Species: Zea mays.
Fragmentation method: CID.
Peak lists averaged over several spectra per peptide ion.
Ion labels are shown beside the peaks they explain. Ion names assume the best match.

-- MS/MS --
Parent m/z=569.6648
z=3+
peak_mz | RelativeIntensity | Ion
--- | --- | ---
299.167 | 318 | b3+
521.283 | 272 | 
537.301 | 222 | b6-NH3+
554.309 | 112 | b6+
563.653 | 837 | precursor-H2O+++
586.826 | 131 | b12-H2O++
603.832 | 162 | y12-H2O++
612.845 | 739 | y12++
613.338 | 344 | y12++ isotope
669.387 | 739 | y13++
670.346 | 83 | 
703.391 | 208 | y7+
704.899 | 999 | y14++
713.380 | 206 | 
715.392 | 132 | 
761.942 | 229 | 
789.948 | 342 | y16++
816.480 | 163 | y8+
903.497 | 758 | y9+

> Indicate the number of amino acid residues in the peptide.
17 residues in total.

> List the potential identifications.
1. QGIALALHSIADVLASK (confidence 0.99)

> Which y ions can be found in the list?
y7, y8, y9, y12, y13, y14 and y16.

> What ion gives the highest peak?
It is y14++ at m/z 704.899: the last 14 residues (ALALHSIADVLASK), charge 2+.

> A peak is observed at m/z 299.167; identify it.
At m/z 299.167 the ion is b3+, which denotes the first 3 residues (QGI), charge 1+.